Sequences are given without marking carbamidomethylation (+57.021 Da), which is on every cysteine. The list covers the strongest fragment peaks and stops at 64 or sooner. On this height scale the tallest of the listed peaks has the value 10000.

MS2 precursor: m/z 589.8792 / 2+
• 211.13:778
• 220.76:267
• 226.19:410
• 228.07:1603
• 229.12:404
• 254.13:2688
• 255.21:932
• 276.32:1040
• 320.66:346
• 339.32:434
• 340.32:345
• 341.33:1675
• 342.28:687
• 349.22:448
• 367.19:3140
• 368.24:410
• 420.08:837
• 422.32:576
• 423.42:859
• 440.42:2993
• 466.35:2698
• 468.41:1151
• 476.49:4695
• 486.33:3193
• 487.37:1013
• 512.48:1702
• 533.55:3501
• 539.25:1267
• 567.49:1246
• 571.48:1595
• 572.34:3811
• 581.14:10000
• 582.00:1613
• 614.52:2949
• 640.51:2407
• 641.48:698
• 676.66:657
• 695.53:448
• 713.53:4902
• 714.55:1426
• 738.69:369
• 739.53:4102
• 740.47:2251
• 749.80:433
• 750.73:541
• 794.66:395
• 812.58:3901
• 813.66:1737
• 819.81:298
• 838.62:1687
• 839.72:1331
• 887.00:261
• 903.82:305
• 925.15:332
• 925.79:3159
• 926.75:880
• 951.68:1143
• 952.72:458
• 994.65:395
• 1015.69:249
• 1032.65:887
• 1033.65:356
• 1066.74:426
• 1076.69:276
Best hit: unknown

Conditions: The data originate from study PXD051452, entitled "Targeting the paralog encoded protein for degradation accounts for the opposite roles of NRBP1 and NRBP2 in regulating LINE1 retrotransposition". Sample organism: Homo sapiens. The sample: strain: MCF-7; material: cells; extract: immunoprecipitate, in-gel trypsin digest. The enzyme used for digestion was trypsin. Expect fragment mass errors of up to 0.5 m/z.